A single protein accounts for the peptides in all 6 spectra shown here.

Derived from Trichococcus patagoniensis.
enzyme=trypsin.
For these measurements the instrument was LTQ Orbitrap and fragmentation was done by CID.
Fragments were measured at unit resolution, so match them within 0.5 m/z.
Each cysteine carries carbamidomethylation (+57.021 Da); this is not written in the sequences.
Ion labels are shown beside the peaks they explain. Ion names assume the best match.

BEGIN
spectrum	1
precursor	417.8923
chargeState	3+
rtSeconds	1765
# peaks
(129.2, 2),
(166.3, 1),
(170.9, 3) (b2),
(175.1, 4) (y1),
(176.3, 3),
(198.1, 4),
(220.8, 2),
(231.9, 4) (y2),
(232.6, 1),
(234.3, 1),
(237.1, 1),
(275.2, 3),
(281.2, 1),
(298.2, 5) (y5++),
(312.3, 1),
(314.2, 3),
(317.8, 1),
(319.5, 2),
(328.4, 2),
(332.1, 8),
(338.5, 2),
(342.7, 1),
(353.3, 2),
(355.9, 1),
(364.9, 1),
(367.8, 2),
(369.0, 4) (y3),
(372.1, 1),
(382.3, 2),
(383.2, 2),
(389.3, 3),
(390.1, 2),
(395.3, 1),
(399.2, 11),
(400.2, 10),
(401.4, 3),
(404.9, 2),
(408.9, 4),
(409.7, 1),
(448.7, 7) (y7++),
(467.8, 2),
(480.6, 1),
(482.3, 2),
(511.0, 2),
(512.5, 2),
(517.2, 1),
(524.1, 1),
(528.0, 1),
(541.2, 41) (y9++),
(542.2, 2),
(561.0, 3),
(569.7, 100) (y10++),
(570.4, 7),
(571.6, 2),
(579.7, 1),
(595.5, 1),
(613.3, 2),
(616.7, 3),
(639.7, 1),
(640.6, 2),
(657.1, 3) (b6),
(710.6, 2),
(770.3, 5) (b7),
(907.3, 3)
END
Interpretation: IGGQWDLIHGR
Confidence: 0.99

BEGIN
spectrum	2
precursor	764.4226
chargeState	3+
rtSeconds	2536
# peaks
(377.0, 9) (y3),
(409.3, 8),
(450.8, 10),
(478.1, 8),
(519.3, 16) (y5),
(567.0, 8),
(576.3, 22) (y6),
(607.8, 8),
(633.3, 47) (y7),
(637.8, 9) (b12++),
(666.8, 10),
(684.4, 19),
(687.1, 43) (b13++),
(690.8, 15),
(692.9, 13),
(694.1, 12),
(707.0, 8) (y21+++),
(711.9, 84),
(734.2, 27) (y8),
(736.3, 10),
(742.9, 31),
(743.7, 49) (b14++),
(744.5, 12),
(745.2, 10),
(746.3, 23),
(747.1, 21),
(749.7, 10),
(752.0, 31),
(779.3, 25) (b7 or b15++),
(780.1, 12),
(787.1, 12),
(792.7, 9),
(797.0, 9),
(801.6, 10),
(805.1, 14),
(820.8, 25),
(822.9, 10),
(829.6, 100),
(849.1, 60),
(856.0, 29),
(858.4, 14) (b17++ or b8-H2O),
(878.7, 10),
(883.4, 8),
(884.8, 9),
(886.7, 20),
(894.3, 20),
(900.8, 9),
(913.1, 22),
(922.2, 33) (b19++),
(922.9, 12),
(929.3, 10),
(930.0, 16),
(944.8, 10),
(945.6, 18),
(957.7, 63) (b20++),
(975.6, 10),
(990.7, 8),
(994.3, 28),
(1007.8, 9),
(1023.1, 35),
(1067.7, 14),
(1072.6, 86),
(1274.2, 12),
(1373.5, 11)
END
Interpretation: TAELINHPEVAVVLATGGAAMVK
Confidence: 0.99

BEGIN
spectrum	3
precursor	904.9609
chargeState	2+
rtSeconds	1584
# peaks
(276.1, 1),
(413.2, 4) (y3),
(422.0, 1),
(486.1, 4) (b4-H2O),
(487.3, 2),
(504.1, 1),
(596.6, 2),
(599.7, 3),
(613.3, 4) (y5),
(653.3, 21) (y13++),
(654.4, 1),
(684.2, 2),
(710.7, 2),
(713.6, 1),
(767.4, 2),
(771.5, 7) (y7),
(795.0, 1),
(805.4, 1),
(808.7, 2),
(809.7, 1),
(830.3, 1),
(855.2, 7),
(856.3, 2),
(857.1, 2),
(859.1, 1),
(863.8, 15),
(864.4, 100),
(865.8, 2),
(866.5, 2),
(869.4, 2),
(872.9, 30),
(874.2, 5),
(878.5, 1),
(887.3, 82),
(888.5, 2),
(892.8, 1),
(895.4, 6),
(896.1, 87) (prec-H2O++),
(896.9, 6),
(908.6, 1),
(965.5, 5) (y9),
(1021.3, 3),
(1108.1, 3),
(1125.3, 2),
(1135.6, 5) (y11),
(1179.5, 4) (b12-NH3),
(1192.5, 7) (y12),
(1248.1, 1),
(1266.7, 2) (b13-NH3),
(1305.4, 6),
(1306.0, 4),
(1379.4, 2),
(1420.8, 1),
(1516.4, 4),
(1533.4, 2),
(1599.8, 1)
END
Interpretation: QM(+15.99)LDLGGLGHSASLHTR
Confidence: 0.99

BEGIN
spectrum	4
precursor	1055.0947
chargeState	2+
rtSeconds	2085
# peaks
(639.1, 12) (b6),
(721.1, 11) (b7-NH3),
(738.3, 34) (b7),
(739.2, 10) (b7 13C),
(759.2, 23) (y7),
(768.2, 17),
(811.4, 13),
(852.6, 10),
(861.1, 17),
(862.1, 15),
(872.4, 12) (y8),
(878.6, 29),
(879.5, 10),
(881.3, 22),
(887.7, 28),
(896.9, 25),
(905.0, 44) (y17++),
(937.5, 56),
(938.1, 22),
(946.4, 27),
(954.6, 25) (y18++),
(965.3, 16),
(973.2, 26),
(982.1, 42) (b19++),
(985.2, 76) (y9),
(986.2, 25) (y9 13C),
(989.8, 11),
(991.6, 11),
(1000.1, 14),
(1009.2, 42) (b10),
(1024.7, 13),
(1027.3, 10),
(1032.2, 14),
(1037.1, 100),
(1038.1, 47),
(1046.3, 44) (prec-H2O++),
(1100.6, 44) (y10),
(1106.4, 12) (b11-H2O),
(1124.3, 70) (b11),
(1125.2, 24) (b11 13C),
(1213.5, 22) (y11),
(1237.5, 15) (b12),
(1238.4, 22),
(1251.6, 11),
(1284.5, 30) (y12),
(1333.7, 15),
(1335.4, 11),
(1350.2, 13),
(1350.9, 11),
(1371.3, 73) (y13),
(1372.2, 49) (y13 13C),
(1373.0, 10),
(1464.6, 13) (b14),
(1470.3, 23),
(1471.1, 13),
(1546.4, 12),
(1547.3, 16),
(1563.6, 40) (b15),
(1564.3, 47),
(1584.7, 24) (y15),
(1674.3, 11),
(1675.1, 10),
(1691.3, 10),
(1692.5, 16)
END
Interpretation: NSVSHNVSALDLLNVKTVAK
Confidence: 0.99

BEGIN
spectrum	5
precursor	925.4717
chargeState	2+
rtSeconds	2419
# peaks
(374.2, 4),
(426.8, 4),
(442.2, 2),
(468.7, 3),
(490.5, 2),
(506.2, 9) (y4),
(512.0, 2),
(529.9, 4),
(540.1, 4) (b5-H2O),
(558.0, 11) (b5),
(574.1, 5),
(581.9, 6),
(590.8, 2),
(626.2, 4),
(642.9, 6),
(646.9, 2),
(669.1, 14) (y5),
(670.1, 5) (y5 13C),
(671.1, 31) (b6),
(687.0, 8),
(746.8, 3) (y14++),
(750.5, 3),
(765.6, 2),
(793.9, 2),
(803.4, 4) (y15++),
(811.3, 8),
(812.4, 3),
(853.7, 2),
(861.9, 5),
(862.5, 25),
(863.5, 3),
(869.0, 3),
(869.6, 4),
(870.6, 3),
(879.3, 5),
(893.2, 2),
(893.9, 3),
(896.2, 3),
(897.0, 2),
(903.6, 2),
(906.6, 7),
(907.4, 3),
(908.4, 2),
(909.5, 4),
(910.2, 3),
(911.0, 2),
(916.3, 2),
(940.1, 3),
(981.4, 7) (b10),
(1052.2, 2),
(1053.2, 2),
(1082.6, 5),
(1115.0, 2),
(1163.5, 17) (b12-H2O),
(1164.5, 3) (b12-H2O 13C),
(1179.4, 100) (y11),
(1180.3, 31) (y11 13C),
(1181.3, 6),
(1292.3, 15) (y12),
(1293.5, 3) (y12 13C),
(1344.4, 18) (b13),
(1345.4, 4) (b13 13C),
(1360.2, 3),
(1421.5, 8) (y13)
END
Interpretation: MLIAELPGVGAEYPM(+15.99)SR
Confidence: 0.99

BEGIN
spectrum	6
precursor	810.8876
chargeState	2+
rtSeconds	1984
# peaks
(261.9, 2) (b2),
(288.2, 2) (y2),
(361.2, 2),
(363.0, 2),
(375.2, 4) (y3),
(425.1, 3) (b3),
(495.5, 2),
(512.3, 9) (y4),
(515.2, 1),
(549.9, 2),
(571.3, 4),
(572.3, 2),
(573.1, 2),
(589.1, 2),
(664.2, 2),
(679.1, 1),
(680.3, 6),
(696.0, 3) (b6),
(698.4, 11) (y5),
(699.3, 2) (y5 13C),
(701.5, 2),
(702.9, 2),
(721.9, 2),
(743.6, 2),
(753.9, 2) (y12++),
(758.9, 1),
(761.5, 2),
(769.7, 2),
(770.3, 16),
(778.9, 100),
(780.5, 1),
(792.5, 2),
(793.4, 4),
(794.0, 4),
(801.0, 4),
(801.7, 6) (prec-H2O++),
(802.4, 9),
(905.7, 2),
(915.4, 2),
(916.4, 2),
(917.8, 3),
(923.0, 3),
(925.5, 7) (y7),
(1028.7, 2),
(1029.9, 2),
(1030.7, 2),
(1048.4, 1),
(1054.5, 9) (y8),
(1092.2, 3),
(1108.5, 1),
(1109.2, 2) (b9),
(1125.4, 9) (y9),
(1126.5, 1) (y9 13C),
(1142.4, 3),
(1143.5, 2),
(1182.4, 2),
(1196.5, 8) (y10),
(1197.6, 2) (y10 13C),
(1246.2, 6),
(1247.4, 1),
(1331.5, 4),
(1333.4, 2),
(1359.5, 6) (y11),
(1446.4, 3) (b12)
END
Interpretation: NM(+15.99)YAAENIWHSIR
Confidence: 0.99

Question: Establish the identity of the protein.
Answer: Aldehyde-alcohol dehydrogenase (C8U37_1337, A0A2T5I843).

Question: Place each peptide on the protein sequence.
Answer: NMYAAENIWHSIR (81-93), TAELINHPEVAVVLATGGAAMVK (190-212), MLIAELPGVGAEYPMSR (332-348), QMLDLGGLGHSASLHTR (372-388), NSVSHNVSALDLLNVKTVAK (437-456), IGGQWDLIHGR (735-745).

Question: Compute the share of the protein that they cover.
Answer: Sequence coverage is 12% (101 of 867 residues).